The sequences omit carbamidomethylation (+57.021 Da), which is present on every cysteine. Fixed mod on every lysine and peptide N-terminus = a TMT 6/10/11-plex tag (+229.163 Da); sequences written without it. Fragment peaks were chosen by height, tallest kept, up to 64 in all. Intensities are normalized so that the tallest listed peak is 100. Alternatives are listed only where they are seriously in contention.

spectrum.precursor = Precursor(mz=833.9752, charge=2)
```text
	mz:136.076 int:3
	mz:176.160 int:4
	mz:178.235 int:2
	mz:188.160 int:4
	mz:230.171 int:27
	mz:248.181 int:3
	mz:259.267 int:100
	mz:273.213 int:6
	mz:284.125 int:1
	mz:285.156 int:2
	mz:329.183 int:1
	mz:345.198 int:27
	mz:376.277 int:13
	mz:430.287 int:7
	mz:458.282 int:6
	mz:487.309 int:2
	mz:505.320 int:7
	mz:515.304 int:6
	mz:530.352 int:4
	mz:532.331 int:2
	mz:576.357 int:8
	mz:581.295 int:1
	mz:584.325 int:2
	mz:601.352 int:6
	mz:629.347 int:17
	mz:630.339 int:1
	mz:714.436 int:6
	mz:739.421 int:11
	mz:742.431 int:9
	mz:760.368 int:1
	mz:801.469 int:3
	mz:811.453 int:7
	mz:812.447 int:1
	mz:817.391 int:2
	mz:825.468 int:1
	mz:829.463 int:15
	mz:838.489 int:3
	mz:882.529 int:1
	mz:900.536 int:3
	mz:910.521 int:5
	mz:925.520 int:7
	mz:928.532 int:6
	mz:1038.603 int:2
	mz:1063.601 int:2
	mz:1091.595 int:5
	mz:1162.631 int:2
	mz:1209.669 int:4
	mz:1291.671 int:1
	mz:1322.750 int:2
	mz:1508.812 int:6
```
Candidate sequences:
1. DIGNLSVYAEK (0.99)
Elemental formula: C69[13C]8H125N15[15N]2O23; Bonds covered: 10 of 10; Measured neutral mass: 1665.936 Da; Order not shown by the fragments: none
Annotation:
y1: 376.277
y2: 505.320
y3: 576.357
y4: 739.421
y5: 838.489
y6: 925.520
y7: 1038.603
y9: 1209.669
y10: 1322.750
b1: 345.198
b2: 458.282
b3: 515.304
b4: 629.347
b5: 742.431
b6: 829.463
b7: 928.532
b8: 1091.595
b9: 1162.631
b10: 1291.671
b6-H2O: 811.453
b7-H2O: 910.521
a2: 430.287
a3: 487.309
a4: 601.352
a5: 714.436
a6: 801.469
a7: 900.536
a8: 1063.601
p-NH3 2+: 825.468
internal-IGN: 285.156
imm(Y): 136.076
tag ion: 230.171

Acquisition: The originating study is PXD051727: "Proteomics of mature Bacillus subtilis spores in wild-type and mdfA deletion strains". This sample is of Bacillus subtilis PY79 origin. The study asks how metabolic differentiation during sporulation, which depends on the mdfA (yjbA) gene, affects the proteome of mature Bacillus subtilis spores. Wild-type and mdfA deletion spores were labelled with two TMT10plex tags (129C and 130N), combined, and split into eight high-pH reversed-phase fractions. Digestion protease: trypsin. Source instrument: Orbitrap Fusion.